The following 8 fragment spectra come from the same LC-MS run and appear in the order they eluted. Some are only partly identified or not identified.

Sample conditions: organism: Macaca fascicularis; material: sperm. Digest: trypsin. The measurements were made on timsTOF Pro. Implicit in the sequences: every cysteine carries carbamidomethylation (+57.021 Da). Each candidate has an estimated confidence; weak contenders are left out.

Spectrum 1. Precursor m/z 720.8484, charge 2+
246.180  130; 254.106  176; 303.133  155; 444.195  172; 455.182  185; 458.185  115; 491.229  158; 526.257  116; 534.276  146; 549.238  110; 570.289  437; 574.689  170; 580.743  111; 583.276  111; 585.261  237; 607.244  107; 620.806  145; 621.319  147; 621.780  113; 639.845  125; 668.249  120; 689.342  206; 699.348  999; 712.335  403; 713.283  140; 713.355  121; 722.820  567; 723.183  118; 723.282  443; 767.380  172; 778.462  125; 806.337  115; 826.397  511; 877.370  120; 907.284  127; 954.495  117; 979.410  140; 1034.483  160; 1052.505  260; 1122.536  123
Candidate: unassigned

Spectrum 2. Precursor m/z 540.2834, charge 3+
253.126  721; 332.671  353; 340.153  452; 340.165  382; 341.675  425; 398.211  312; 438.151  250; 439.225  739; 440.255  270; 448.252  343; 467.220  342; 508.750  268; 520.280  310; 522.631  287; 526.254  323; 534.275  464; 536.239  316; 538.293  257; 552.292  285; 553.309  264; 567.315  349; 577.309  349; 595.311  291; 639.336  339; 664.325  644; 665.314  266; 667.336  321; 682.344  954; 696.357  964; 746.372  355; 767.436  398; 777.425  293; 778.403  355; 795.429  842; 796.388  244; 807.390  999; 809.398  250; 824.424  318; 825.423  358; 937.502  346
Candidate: KESIHSIQGSIVSPH, high, 99%
Explained peaks:
- 253.126: y2+
- 332.671: b6-H2O++
- 340.165: y3+
- 341.675: b6++
- 398.211: b7++
- 439.225: y4+
- 440.255: b4-H2O+
- 467.220: int. ESIH
- 534.275: b10++
- 567.315: a5+
- 577.309: b5-H2O+
- 595.311: b5+
- 639.336: y6+
- 664.325: b6-H2O+
- 665.314: b6-NH3+
- 682.344: b6+
- 696.357: y7+
- 767.436: a7+
- 777.425: b7-H2O+
- 778.403: b7-NH3+
- 795.429: b7+
- 807.390: y8-NH3+
- 824.424: y8+
- 937.502: y9+

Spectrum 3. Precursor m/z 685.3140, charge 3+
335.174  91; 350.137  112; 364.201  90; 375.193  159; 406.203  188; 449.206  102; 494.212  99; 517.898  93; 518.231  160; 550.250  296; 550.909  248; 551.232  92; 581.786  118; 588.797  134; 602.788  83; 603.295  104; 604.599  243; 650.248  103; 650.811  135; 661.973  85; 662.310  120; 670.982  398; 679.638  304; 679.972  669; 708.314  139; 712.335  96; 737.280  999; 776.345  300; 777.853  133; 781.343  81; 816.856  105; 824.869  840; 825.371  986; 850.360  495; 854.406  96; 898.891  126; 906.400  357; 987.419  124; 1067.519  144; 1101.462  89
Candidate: AK(+43.01)YPHDVVNHLSCDEAR, medium, 80%; (+43.01)-AKYPHDVVNHLSCDEAR, very low, 10%
Same sequence; the site is what is uncertain.
Explained peaks (top candidate):
- 375.193: y3+
- 406.203: b3+
- 449.206: int. PHDV
- 494.212: y8++
- 550.250: y14+++
- 551.232: y9++
- 602.788: b10++
- 603.295: b10++ iso1
- 604.599: y15+++
- 650.248: y5+
- 650.811: b11-NH3++
- 679.638: prec-NH3+++
- 679.972: prec-NH3+++ iso1
- 737.280: y6+
- 776.345: y13++
- 824.869: y14++
- 825.371: y14++ iso1
- 850.360: y7+
- 854.406: b7+
- 906.400: y15++
- 987.419: y8+
- 1067.519: b9+
- 1101.462: y9+

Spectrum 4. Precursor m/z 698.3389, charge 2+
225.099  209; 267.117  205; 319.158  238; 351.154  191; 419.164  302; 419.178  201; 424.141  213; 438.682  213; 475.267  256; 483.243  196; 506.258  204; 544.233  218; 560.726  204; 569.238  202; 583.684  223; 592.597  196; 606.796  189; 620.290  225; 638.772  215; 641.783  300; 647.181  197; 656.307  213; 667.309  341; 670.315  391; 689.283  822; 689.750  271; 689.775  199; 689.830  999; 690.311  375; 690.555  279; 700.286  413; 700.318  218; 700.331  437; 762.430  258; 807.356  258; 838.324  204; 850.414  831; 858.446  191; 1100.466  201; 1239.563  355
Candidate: RPYEPGIFCTR, very low, 25%
Explained peaks:
- 419.164: y3-NH3+
- 620.290: y10++
- 689.830: prec-NH3++
- 700.331: b6+
- 850.414: y7+
- 1239.563: y10+

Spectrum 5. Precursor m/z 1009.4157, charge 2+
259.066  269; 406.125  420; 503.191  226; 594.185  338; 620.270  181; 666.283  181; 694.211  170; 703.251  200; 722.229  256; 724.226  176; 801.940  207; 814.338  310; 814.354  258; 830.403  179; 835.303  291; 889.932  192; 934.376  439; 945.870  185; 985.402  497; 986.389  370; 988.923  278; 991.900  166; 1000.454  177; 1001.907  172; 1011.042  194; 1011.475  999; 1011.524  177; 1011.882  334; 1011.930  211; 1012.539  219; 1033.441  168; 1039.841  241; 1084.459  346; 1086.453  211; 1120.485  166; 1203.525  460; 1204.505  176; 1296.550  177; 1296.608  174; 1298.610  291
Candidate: TDM(+15.99)DN(+0.98)QIVVSDYAQMDR, very low, 35%; TDM(+15.99)DNQ(+0.98)IVVSDYAQMDR, very low, 10%
Same sequence; the site is what is uncertain.
Explained peaks (top candidate):
- 620.270: y5+
- 722.229: b6+
- 835.303: b7+
- 934.376: b8+
- 985.402: y8+
- 1033.441: b9+
- 1084.459: y9+
- 1120.485: b10+
- 1296.608: y11+

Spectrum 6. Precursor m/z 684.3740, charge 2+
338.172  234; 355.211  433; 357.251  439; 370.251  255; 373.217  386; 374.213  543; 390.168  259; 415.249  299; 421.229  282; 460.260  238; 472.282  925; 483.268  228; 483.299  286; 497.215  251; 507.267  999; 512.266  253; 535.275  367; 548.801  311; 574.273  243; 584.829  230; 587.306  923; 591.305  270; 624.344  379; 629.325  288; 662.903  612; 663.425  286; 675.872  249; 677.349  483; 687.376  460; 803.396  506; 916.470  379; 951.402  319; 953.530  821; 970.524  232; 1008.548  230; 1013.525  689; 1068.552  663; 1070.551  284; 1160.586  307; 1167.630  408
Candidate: SLVDLT(-18.01)AVDVPTR, fairly high, 85%
Explained peaks:
- 373.217: y3+
- 472.282: y4+
- 587.306: y5+
- 953.530: y9+
- 1068.552: y10+
- 1167.630: y11+

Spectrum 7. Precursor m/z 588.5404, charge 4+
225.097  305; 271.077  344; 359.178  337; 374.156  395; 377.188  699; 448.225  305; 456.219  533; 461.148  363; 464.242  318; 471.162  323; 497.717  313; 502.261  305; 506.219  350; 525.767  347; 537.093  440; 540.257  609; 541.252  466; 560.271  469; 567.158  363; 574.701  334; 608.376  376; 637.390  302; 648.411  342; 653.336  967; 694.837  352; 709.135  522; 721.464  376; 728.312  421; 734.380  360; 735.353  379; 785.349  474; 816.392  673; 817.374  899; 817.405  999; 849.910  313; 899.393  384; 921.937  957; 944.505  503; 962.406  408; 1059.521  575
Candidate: LK(+43.01)SHPLDESEIDKYLYAMR, very low, 35%
Explained peaks:
- 377.188: y3+
- 461.148: int. DESE
- 464.242: y7-NH3++
- 525.767: b9++
- 540.257: y4+
- 560.271: y18++++
- 653.336: y5+
- 694.837: y11++
- 816.392: y6+
- 817.405: b7-NH3+
- 849.910: b14++
- 921.937: y15++
- 944.505: y7+
- 1059.521: y8+

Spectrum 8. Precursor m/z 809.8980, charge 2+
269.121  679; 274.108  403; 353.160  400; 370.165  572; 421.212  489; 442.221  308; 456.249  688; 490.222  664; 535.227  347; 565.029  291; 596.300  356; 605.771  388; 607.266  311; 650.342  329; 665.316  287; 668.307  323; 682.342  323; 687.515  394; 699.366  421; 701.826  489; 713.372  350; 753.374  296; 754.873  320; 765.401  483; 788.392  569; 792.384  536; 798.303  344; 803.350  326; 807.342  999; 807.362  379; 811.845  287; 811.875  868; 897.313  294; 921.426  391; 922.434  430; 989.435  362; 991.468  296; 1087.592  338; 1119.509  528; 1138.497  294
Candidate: unassigned